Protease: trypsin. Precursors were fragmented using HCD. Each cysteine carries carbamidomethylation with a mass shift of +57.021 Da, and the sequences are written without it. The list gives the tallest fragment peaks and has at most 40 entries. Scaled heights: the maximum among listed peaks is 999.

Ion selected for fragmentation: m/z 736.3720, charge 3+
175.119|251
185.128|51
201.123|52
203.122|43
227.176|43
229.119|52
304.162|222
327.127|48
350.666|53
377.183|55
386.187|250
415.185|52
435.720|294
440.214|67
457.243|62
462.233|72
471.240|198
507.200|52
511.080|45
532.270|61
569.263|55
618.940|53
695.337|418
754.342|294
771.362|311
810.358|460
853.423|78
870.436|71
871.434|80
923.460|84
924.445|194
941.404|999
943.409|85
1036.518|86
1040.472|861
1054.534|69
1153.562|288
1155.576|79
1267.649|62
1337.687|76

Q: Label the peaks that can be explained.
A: 175.119 -> y1; 185.128 -> AL internal; 201.123 -> VE-CO internal; 227.176 -> LL internal; 229.119 -> VE internal; 304.162 -> y2; 327.127 -> b4-NH3; 415.185 -> y3-H2O; 440.214 -> b5-NH3; 457.243 -> b5; 532.270 -> y4; 569.263 -> b6-NH3; 695.337 -> y5; 754.342 -> b8-NH3; 771.362 -> b8; 810.358 -> y6; 870.436 -> b9; 923.460 -> b10-H2O; 924.445 -> b10-NH3; 941.404 -> y7; 1040.472 -> y8; 1054.534 -> b11; 1153.562 -> y9; 1337.687 -> y11

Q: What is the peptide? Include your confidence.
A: QSGALENAVALLVMDYVEER
Conf.: 99%

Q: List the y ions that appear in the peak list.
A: y1, y2, y4, y5, y6, y7, y8, y9 and y11.

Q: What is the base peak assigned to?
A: The m/z 941.404 peak is y7, meaning the last 7 residues (MDYVEER), charge 1+.

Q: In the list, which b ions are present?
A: b5, b8, b9 and b11.